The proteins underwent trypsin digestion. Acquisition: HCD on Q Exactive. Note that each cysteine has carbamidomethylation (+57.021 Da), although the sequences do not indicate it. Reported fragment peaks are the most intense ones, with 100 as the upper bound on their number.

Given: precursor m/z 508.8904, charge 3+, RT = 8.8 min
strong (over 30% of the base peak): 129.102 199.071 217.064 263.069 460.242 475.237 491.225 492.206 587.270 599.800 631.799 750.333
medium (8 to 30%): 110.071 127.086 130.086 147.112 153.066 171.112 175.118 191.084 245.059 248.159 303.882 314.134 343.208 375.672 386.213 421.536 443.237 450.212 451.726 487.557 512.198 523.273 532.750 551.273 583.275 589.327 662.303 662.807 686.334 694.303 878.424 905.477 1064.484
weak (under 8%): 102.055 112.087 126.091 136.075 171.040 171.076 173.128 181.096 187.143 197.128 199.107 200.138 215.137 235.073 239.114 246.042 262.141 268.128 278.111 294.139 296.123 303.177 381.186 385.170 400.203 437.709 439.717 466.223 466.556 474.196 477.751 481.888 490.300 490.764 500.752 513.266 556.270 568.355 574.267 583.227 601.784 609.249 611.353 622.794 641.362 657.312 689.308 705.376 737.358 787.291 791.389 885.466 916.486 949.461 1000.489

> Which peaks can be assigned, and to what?
y1 +R 175.118, y2 +Q 303.177, y3 +M[Oxidation] 450.212, y4 +H 587.270, y4²⁺ 294.139, y5 +Y 750.333, y5²⁺ 375.672, y6 +K 878.424, y6²⁺ 439.717, y7 +A 949.461, y7²⁺ 475.237, y8 +D 1064.484, y8²⁺ 532.750, y9²⁺ +T 583.275, y10²⁺ +P 631.799, y10³⁺ 421.536, y11²⁺ +D 689.308, b2 +M[Oxidation]D 263.069, y3-CH4SO 386.213, y4-CH4SO 523.273, y4-CH4SO²⁺ 262.141, y5-CH4SO 686.334, y7-CH4SO 885.466, y7-CH4SO²⁺ 443.237, y8-CH4SO 1000.489, y8-CH4SO²⁺ 500.752, y9-CH4SO²⁺ 551.273, y9-H2O²⁺ 574.267, y10-CH4SO²⁺ 599.800, y10-H2O²⁺ 622.794, y11-CH4SO²⁺ 657.312, b2-CH4SO 199.071, b2-H2O 245.059, b3-CH4SO 296.123, b5-CH4SO 512.198, a2 235.073, p-CH4SO³⁺ 487.557, internal DPT 314.134, internal PTDA 385.170, internal PTDAK 513.266, imm. H 110.071, imm. R-NH3 112.087, imm. Y 136.075

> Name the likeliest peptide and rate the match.
M[Oxidation]DPTDAKYHM[Oxidation]QR, confident, 99%